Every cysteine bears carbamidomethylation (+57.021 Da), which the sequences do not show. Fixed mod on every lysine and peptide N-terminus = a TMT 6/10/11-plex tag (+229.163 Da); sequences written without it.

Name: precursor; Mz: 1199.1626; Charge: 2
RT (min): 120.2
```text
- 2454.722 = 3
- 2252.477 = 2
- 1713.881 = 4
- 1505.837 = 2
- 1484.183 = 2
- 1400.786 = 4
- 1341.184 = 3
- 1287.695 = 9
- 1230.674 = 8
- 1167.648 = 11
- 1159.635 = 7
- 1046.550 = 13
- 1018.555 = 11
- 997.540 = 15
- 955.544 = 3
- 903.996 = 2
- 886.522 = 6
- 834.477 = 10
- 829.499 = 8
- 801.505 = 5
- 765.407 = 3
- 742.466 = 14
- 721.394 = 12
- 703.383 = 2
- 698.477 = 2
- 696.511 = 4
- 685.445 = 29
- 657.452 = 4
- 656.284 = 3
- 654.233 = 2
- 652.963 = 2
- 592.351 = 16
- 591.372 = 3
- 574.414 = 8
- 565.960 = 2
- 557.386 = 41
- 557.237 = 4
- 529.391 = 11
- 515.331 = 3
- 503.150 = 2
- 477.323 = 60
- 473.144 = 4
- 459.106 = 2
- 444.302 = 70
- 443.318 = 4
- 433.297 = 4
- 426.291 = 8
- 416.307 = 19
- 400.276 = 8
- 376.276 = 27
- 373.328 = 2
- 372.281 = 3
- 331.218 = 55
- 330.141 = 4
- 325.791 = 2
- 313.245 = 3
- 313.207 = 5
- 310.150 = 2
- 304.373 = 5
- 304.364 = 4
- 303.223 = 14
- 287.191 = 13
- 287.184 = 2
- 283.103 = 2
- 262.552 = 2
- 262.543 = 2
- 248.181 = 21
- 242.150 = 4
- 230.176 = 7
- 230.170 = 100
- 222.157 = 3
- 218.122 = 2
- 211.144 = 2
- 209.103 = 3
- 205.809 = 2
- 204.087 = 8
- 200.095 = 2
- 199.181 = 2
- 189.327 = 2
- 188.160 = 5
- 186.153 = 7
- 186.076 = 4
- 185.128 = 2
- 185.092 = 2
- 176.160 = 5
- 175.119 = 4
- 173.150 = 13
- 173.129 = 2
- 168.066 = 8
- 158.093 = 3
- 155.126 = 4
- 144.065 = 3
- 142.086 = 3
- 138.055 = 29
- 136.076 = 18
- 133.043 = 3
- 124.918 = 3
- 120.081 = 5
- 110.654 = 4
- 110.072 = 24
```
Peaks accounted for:
- 376.276: y1+ +K
- 477.323: y2+ +T
- 592.351: y3+ +D
- 721.394: y4+ +E
- 834.477: y5+ +L
- 997.540: y6+ +Y
- 1167.648: y8+ +GI
- 331.218: b1+ +T
- 444.302: b2+ +L
- 557.386: b3+ +L
- 685.445: b4+ +Q
- 742.466: b5+ +G
- 829.499: b6+ +S
- 886.522: b7+ +G
- 1046.550: b8+ +C
- 1159.635: b9+ +L
- 1230.674: b10+ +A
- 1287.695: b11+ +G
- 1400.786: b12+ +I
- 703.383: y4-H2O+
- 426.291: b2-H2O+
- 303.223: a1+
- 416.307: a2+
- 529.391: a3+
- 657.452: a4+
- 801.505: a6+
- 1018.555: a8+
- 185.128: internal LA
- 242.150: internal LQ
- 330.141: internal QGSG
- 133.043: imm C(cam)
- 136.076: imm Y
- 230.170: intact tag
Proposed peptide: TLLQGSGCLAGIYLEDTK
How sure: 99%
Mods: only the fixed ones
Formula: C100[13C]8H179N23[15N]2O33S
Error: +3.3 ppm
Share of listed intensity explained: 66%
Taxon: Homo sapiens

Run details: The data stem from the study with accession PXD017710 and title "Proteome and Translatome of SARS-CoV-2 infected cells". In terms of species, the sample is from Homo sapiens. The sample: run type: fraction series; material: cells; fraction: 5. Enzyme: trypsin. Instrument = Q Exactive HF; fragmentation = HCD.